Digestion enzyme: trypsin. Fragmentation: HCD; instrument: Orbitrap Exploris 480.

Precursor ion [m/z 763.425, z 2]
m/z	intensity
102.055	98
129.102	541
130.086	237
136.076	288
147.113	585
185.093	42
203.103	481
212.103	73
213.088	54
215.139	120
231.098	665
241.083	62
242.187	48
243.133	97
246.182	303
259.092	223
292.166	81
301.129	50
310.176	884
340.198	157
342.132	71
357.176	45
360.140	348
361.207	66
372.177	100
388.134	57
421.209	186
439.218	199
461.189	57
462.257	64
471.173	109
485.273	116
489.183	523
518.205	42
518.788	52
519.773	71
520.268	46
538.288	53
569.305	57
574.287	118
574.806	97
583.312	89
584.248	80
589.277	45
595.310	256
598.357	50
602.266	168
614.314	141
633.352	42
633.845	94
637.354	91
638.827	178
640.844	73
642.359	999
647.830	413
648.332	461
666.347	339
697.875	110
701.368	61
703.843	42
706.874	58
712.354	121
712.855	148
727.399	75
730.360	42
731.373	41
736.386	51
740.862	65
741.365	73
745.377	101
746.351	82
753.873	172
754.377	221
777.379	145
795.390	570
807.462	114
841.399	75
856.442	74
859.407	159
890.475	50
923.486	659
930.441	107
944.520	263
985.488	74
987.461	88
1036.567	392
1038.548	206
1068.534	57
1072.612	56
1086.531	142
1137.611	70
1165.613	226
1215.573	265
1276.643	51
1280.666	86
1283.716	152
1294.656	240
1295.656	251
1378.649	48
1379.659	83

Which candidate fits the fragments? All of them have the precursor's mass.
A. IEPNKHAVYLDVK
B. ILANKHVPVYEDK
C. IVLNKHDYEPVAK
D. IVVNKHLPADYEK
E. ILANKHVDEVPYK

Answer: A
Series b and y, matched ions: 13 for A, 2 for B, 2 for C, 3 for D and 3 for E.

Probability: 0.99
Fragment assignments:
642.359 → y(11)++
147.113 → y(1)
129.102 → y(1)-H2O
246.182 → y(2)
136.076 → Imm-Y
944.520 → y(8)
130.086 → y(1)-NH3
340.198 → int PNK
1283.716 → y(11)
215.139 → a(2)
807.462 → y(7)
697.875 → y(12)-H2O++
102.055 → Imm-E
574.806 → b(10)-NH3++
243.133 → b(2)
633.845 → y(11)-NH3++
637.354 → y(5)
1280.666 → b(11)
640.844 → b(11)++
361.207 → y(3)
701.368 → b(6)-H2O
706.874 → y(12)++
1072.612 → y(9)
633.352 → y(11)-H2O++